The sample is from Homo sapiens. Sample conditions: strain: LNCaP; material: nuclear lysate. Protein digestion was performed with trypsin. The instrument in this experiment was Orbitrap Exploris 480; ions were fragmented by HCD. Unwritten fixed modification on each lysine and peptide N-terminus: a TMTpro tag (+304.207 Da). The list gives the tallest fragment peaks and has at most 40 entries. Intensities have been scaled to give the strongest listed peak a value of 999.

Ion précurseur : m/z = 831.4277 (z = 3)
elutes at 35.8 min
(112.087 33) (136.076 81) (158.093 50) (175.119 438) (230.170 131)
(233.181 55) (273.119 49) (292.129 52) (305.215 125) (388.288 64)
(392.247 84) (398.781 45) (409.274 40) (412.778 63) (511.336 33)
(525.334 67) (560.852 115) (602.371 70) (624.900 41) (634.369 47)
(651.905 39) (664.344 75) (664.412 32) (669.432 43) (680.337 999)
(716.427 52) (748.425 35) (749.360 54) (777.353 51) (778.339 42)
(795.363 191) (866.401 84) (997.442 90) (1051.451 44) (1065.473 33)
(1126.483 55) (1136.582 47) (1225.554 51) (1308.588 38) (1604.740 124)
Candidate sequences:
* SKPGAAM(ox)VEMADGYAVDR (99%)
Calculated mass: 2491.2696 Da
Mass error: -3.3 ppm
Cleavages seen: 11 of 17
Species: Homo sapiens
Neutral mass: 2491.261 Da
Residues whose order the peaks leave open: P3-A5, G13-D17
Peak assignments:
mz,ion
680.34,y6+
175.12,y1+
795.36,y7+
305.22,cleaved tag
1604.74,y16-CH4SO+
560.85,b6++
997.44,y9+
392.25,b1+
866.40,y8+
136.08,imm Y
525.33,b5++
412.78,b2++
1126.48,y10+
292.13,internal-GYA
777.35,y7-H2O+
1225.55,y11+
158.09,y1-NH3+
273.12,y2-NH3+
634.37,b7++
778.34,y7-NH3+
1308.59,y12-CH4SO+
748.43,b9++
112.09,imm R-NH3